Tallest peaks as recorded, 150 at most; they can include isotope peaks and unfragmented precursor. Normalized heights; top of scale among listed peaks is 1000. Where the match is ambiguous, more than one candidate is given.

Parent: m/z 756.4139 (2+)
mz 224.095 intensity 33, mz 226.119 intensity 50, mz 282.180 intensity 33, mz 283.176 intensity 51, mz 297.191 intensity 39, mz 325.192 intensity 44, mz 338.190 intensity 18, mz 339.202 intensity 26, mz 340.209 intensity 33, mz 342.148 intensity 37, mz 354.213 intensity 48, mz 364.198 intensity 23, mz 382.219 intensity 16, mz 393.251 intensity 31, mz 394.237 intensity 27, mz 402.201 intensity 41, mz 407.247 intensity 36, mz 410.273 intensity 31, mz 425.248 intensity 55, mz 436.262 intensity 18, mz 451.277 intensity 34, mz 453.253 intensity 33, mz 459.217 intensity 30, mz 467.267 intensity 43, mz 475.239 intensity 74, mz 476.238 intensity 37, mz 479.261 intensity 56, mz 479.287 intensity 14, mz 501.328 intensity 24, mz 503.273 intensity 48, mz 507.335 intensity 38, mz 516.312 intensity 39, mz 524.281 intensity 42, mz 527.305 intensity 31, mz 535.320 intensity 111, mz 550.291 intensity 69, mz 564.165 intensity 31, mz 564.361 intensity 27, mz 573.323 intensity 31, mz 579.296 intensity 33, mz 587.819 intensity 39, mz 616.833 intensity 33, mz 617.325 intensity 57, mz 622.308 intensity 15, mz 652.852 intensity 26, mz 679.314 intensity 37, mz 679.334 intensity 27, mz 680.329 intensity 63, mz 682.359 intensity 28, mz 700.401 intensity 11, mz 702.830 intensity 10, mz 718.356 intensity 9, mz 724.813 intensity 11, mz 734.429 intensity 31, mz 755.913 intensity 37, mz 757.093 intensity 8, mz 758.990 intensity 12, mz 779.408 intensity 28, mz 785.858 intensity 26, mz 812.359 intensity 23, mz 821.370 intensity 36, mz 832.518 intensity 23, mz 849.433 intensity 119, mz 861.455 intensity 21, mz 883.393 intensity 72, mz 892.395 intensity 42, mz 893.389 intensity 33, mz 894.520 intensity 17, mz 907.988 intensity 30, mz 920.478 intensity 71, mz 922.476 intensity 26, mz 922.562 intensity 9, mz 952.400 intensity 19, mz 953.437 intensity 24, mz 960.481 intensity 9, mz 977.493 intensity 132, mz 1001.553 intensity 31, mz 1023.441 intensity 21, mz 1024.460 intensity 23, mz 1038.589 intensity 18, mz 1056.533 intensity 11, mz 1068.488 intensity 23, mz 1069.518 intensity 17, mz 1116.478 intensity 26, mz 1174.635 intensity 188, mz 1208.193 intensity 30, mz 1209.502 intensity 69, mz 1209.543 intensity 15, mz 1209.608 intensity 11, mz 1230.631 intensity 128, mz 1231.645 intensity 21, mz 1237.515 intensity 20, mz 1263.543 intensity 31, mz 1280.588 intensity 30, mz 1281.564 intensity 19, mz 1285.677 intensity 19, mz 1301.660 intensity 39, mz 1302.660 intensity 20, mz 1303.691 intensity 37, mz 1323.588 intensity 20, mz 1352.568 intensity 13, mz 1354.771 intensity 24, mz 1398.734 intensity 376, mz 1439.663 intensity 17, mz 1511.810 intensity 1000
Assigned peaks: 1511.810 is precursor, 1398.734 is y(14), 1174.635 is b(13), 977.493 is y(9), 1230.631 is y(12), 849.433 is y(7), 535.320 is b(6), 475.239 is y(3), 920.478 is y(8), 479.261 is internal PAGPVG, 226.119 is internal PAG, 587.819 is b(13)++, 1301.660 is y(13), 282.180 is b(3), 734.429 is b(9), 679.334 is y(5), 339.202 is b(4), 1231.645 is y(12) iso1, 1302.660 is y(13) iso1, 436.262 is b(5), 622.308 is y(4), 960.481 is y(9)-NH3
Proposed peptide: LPAGPVGAAVGFHYR (confidence 99%)
Modifications: none | Mass error: +5.8 ppm | Share of listed intensity explained: 51% | Bond coverage: 13 of 14 | Species: Caulobacter vibrioides

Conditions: The sample originates from Caulobacter vibrioides NA1000. Experimental condition: strain: NA1000; material: whole cells. Digestion was done with trypsin. Source instrument: timsTOF Pro.